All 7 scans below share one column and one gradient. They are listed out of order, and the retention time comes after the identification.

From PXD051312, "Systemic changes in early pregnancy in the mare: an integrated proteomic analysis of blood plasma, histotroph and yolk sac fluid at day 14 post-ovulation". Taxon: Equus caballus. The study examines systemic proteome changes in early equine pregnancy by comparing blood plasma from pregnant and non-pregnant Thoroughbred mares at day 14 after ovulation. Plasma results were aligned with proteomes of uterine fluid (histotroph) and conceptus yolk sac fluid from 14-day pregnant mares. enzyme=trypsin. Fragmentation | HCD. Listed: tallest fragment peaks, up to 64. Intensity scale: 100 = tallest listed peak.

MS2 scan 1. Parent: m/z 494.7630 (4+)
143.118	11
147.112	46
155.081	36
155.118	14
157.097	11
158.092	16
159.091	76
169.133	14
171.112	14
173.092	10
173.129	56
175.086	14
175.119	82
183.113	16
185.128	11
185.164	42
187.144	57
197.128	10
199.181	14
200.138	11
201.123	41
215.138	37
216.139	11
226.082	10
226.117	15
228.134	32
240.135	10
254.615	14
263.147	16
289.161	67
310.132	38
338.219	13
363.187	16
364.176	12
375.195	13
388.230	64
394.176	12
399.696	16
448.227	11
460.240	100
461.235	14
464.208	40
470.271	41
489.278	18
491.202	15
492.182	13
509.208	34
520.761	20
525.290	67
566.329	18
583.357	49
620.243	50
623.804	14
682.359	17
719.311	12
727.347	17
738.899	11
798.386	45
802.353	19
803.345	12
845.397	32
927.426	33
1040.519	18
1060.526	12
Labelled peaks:
147.112: y1
363.187: y3
460.240: y4
845.397: y8
1060.526: y10
623.804: y11^2
470.271: b4
583.357: b5
173.092: y3-H2O^2
226.117: b2-NH3
338.219: b3-H2O
159.091: imm. W
ID: NKINLFWSKANAEPSEK [confident]
tR = 58.6 min

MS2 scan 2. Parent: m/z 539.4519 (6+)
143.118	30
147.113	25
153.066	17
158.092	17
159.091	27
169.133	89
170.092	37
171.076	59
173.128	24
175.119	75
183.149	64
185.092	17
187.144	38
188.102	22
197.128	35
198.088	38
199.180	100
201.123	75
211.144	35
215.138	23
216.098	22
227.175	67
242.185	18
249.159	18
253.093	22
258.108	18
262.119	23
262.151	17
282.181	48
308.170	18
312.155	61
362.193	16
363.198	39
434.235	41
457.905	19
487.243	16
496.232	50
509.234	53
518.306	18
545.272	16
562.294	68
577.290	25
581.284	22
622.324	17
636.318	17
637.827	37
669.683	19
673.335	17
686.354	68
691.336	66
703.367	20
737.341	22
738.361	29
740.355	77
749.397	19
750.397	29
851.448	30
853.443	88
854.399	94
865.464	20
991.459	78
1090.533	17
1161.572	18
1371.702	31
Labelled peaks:
175.119: y1
262.151: y2
363.198: y3
434.235: y4
562.294: y5
691.336: y6
854.399: y7
991.459: y8
496.232: y8^2
1090.533: y9
1161.572: y10
581.284: y10^2
637.827: y11^2
1371.702: y12
686.354: y12^2
457.905: y12^3
750.397: y13^2
669.683: y18^3
216.098: b2
158.092: y1-NH3
545.272: y5-NH3
198.088: b2-H2O
509.234: b5-H2O
622.324: b6-H2O
737.341: b7-H2O
188.102: a2
169.133: int(PV-CO)
183.149: int(PL-CO)
185.092: int(SP)
197.128: int(PV)
211.144: int(PL)
242.185: int(LK)
253.093: int(HD)
258.108: int(EQ)
282.181: int(PLA)
308.170: int(AVH)
312.155: int(PVD)
518.306: int(PLAVH)
ID: QSPVDIDTKAAVHDAALKPLAVHYEQATSR [confident]
tR = 72.0 min

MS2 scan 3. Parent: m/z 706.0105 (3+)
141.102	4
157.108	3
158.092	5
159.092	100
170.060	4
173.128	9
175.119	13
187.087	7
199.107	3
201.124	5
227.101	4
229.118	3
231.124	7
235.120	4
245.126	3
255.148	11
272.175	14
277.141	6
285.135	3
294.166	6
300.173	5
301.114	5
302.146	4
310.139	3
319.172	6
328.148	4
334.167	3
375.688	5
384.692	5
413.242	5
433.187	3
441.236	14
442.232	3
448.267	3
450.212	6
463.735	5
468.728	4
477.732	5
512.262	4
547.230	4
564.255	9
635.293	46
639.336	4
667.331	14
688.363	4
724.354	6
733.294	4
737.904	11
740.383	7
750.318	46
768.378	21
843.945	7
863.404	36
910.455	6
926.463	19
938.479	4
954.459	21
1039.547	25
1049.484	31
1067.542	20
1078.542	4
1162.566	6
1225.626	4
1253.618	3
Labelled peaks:
175.119: y1
319.172: y3
450.212: y4
564.255: y5
635.293: y6
750.318: y7
863.404: y8
1049.484: y9
1162.566: y10
294.166: b2
441.236: b3
667.331: b5
334.167: b5^2
768.378: b6
384.692: b6^2
954.459: b7
477.732: b7^2
1067.542: b8
1253.618: b9
157.108: y1-H2O
158.092: y1-NH3
245.126: y2-NH3
302.146: y3-NH3
433.187: y4-NH3
547.230: y5-NH3
733.294: y7-NH3
277.141: b2-NH3
375.688: b6-H2O^2
468.728: b7-H2O^2
413.242: a3
639.336: a5
740.383: a6
926.463: a7
1039.547: a8
1225.626: a9
199.107: int(PE-CO)
201.124: int(LD-CO)
227.101: int(PE)
229.118: int(LD)
272.175: int(WL-CO)
285.135: int(HF)
300.173: int(WL)
301.114: int(DAN)
310.139: int(PET-H2O)
328.148: int(PET)
159.092: imm. W
ID: RHFPETWLWLDANMGSR [confident]
tR = 93.2 min

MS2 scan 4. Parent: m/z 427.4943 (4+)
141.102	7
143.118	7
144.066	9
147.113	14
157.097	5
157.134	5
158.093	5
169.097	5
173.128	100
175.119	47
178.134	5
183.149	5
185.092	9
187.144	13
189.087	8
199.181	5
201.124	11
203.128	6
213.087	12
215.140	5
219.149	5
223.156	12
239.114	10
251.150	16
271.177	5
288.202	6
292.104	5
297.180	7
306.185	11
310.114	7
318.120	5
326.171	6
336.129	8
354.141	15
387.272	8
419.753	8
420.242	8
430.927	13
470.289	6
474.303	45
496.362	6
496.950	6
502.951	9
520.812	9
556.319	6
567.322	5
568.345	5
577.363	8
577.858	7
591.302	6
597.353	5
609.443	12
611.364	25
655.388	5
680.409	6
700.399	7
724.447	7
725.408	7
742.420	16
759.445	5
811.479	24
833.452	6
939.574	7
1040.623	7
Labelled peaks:
175.119: y1
288.202: y2
387.272: y3
474.303: y4
611.364: y5
306.185: y5^2
724.447: y6
811.479: y7
939.574: y8
470.289: y8^2
1040.623: y9
520.812: y9^2
430.927: y11^3
502.951: y13^3
201.124: b2
158.093: y1-NH3
271.177: y2-NH3
297.180: y5-H2O^2
173.128: a2
187.144: int(IT-CO)
215.140: int(IT)
223.156: int(HI-CO)
239.114: int(TH)
251.150: int(HI)
336.129: int(DTH-H2O)
354.141: int(DTH)
ID: SLDTHITKSLHSVIR [confident]
tR = 57.7 min

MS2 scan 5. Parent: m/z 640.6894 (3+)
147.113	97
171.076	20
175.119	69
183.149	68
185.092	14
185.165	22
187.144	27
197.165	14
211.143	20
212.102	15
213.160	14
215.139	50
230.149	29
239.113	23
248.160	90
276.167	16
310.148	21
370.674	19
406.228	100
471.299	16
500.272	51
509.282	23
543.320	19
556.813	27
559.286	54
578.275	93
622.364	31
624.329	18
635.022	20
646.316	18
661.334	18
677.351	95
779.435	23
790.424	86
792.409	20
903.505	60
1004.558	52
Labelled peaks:
147.113: y1
248.160: y2
406.228: y4
578.275: y6
677.351: y7
790.424: y8
903.505: y9
1004.558: y10
779.435: b7
509.282: b9^2
622.364: b11^2
230.149: y2-H2O
211.143: b2-NH3
500.272: b9-H2O^2
556.813: b10-H2O^2
635.022: p-NH3^3
185.165: int(VL-CO)
187.144: int(TL-CO)
213.160: int(VL)
215.139: int(TL)
239.113: int(HT)
310.148: int(HTA)
ID: KVLEHTAHTLLVGDSATK [confident]
tR = 49.9 min

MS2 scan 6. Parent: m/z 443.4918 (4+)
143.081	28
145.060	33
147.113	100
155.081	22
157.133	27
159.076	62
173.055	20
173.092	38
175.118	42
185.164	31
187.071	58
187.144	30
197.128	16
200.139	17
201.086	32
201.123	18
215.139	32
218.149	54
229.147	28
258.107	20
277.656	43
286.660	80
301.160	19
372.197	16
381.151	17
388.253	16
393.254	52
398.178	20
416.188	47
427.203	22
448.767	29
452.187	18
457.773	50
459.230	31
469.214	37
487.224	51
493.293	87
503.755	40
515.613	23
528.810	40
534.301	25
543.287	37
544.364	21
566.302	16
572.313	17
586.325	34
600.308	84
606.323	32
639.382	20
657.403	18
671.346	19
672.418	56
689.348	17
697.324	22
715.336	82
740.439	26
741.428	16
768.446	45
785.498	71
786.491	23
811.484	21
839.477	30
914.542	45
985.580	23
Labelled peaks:
147.113: y1
218.149: y2
388.253: y4
672.418: y6
785.498: y7
393.254: y7^2
914.542: y8
457.773: y8^2
985.580: y9
493.293: y9^2
528.810: y10^2
586.325: y11^2
173.055: b2
416.188: b4
487.224: b5
600.308: b6
715.336: b7
200.139: y2-H2O
201.123: y2-NH3
448.767: y8-H2O^2
398.178: b4-H2O
469.214: b5-H2O
697.324: b7-H2O
145.060: a2
459.230: a5
572.313: a6
143.081: int(AA)
159.076: int(DA-CO)
173.092: int(AE-CO)
187.071: int(DA)
201.086: int(AE)
258.107: int(DAA)
301.160: int(GSR)
372.197: int(GSRA)
ID: DGSRALDAAELQRGLAK [confident]
tR = 55.4 min

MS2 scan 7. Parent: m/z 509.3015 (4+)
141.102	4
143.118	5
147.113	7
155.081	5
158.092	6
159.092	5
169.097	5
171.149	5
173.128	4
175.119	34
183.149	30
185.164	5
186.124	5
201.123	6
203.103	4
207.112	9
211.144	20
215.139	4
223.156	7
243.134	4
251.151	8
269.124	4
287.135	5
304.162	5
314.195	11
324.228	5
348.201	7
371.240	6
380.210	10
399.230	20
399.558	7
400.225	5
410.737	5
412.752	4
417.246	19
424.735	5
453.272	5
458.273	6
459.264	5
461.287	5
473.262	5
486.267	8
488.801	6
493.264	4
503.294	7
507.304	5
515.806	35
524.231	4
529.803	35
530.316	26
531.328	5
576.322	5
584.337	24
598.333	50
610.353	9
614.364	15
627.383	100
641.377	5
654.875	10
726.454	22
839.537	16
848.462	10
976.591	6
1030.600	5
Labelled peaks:
175.119: y1
304.162: y2
417.246: y3
627.383: y5
314.195: y5^2
726.454: y6
839.537: y7
976.591: y8
488.801: y8^2
486.267: b4
614.364: b5
848.462: b7
424.735: b7^2
473.262: b8^2
529.803: b9^2
598.333: b10^2
654.875: b11^2
158.092: y1-NH3
287.135: y2-NH3
610.353: y5-NH3
380.210: b6-H2O^2
371.240: a3
458.273: a4
141.102: int(AP-CO)
169.097: int(AP)
183.149: int(PL-CO)
211.144: int(PL)
215.139: int(LE-CO)
223.156: int(LH-CO)
243.134: int(LE)
251.151: int(LH)
324.228: int(PLI)
348.201: int(PLH)
453.272: int(PLIE)
461.287: int(PLHL)
ID: RLESKYAPLHLVPLIER [confident]
tR = 80.8 min